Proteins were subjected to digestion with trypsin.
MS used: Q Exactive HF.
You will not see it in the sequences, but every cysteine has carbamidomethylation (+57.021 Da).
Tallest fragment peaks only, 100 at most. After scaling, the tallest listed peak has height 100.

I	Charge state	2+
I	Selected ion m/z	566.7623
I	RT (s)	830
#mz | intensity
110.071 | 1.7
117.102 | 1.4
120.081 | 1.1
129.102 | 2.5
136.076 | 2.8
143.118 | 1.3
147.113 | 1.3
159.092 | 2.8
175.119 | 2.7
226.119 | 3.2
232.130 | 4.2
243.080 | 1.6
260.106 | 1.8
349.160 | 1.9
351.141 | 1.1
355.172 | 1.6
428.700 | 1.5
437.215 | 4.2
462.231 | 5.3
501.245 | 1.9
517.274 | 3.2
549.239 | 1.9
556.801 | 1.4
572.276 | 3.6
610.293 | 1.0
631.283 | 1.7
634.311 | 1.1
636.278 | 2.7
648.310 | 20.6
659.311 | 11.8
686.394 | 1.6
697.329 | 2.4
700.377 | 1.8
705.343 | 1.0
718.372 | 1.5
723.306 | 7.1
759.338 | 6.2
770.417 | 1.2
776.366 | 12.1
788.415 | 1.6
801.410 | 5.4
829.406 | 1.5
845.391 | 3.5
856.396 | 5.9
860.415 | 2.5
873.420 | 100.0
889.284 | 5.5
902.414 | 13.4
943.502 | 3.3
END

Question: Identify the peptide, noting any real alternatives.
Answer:
1. VCPQWTEGR | 99%

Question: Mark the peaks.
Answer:
ion	m/z
imm W	159.092
y1	175.119
int(PQ)	226.119
b2	260.106
y7-NH3++	428.700
y7++	437.215
y4	462.231
y5-NH3	631.283
y5	648.310
y6-NH3	759.338
y6	776.366
y7-NH3	856.396
y7	873.420

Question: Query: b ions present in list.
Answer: b2.

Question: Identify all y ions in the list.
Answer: y1, y4, y5, y6 and y7.

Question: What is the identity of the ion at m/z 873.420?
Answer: m/z 873.420 corresponds to y7, i.e. the last 7 residues (PQWTEGR), charge 1+.

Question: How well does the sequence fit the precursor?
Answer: m/z (calc) = 566.7638; error = -2.7 ppm.